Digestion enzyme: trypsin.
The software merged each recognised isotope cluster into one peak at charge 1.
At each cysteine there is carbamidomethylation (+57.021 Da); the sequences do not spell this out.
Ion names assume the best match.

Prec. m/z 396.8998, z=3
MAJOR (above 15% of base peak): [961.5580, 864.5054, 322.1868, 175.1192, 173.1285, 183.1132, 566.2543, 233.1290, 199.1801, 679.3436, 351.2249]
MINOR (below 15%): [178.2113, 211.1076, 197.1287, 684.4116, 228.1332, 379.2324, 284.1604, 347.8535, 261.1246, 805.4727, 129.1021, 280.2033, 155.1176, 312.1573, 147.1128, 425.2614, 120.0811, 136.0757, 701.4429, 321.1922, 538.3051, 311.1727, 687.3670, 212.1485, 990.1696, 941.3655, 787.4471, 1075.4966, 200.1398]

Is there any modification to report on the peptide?
No modification to report.

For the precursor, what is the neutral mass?
By the relation M = (m/z − 1.00728) × 3, M is 1187.678 Da.

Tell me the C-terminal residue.
Arginine, symbol R.

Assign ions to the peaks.
y1 175.1192; y6 701.4429; y6^2 351.2249; y7 864.5054; y8 961.5580; y8^3 321.1922; y9^2 538.3051; b2 228.1332; y6-17 684.4116; b2-17 211.1076; a2 200.1398; int. PY-28 233.1290; int. PY 261.1246; Imm-Y 136.0757

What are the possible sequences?
LNPYSAVLRR
Chance of being right: 99%
Not ruled out: nothing close